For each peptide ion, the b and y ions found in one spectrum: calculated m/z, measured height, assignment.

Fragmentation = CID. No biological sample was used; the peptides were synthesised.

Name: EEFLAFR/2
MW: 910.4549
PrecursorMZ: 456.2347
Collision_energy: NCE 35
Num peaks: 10
175.119 10 y1
259.092 4 b2
322.187 76 y2
327.192 14 y5++
393.224 100 y3
406.161 1 b3
506.309 13 y4
519.245 1 b4
590.282 1 b5
653.377 13 y5

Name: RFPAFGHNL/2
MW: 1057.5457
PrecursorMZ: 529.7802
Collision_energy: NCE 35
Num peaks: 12
246.145 3 y2
304.177 2 b2
383.204 2 y3
407.211 17 b7++
440.225 3 y4
464.233 100 b8++
472.267 4 b4
587.294 2 y5
619.335 7 b5
676.357 11 b6
755.383 3 y7
813.415 12 b7

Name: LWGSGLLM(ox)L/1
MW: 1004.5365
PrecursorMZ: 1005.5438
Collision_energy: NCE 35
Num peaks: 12
357.192 1 b3
392.221 15 y3
444.224 2 b4
501.246 7 b5
505.305 7 y4
562.327 7 y5
614.330 34 b6
649.359 18 y6
706.380 100 y7
727.414 54 b7
874.449 89 b8
892.460 27 y8

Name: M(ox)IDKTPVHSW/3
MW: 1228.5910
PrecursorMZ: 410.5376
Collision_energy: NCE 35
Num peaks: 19
205.097 8 y1
261.127 15 b2
292.129 15 y2
303.152 31 b5++
313.158 100 y5++
351.678 8 b6++
363.682 23 y6++
376.154 12 b3
401.212 12 b7++
427.730 4 y7++
429.188 8 y3
469.742 15 b8++
485.243 54 y8++
504.249 54 b4
513.258 27 b9++
528.257 12 y4
541.785 23 y9++
605.296 23 b5
625.309 73 y5

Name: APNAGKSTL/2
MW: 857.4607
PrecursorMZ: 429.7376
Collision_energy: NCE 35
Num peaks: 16
132.102 2 y1
169.097 7 b2
233.150 2 y2
283.140 4 b3
320.182 1 y3
345.693 8 y7++
354.177 13 b4
364.190 4 b8++
394.219 100 y8++
448.277 2 y4
505.298 31 y5
539.294 3 b6
576.335 15 y6
626.326 1 b7
690.378 30 y7
727.373 7 b8

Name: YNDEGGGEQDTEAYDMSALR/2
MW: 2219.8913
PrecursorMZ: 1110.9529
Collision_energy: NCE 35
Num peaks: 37
359.240 6 y3
393.140 4 b3
446.272 19 y4
522.183 7 b4
577.313 41 y5
578.769 3 y10++
579.205 4 b5
636.226 2 b6
692.340 90 y6
693.247 6 b7
822.290 10 b8
850.365 6 y16++
855.403 84 y7
914.886 22 y17++
926.440 100 y8
950.349 14 b9
972.400 27 y18++
1029.421 4 y19++
1055.483 53 y9
1065.376 35 b10
1156.530 64 y10
1166.423 10 b11
1271.557 74 y11
1295.466 26 b12
1366.503 22 b13
1399.616 63 y12
1528.658 21 y13
1529.566 33 b14
1585.680 30 y14
1642.701 30 y15
1644.593 33 b15
1699.723 65 y16
1775.634 13 b16
1828.765 6 y17
1862.666 8 b17
1933.703 4 b18
1943.792 6 y18

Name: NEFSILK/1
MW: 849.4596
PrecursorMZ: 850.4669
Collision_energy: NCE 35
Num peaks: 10
244.093 8 b2
260.197 6 y2
373.281 22 y3
391.161 52 b3
460.313 100 y4
478.193 40 b4
591.277 25 b5
607.381 100 y5
704.361 43 b6
736.424 12 y6

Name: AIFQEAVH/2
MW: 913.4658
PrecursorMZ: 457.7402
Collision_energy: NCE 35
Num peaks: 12
156.077 4 y1
185.128 25 b2
255.145 3 y2
326.182 8 y3
332.197 12 b3
365.680 100 y6++
422.222 8 y7++
583.283 18 y5
589.298 5 b5
660.335 2 b6
730.352 92 y6
759.404 4 b7

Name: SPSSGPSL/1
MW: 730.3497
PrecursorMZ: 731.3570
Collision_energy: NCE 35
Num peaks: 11
219.134 6 y2
272.124 7 b3
316.187 96 y3
359.156 13 b4
373.208 79 y4
416.178 64 b5
460.240 100 y5
513.230 11 b6
547.272 80 y6
600.262 71 b7
644.325 34 y7

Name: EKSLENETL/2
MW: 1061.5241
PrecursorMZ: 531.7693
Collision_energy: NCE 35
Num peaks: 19
229.634 35 b4++
233.150 52 y2
258.145 5 b2
345.177 23 b3
351.177 3 b6++
362.192 23 y3
415.698 5 b7++
458.261 45 b4
466.222 100 b8++
467.248 25 y8++
476.235 77 y4
587.304 45 b5
605.278 33 y5
701.346 20 b6
718.362 8 y6
805.394 38 y7
830.389 35 b7
931.437 55 b8
933.489 2 y8

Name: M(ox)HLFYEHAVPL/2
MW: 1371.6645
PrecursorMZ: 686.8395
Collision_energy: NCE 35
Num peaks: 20
229.155 31 y2
285.102 2 b2
328.223 2 y3
398.186 2 b3
399.260 1 y4
487.713 2 b7++
523.232 19 b8++
536.319 2 y5
544.792 1 y9++
545.254 6 b4
572.766 24 b9++
613.322 3 y10++
621.292 6 b10++
665.362 4 y6
837.360 2 b6
974.419 1 b7
975.493 4 y8
1045.456 4 b8
1088.578 2 y9
1144.524 100 b9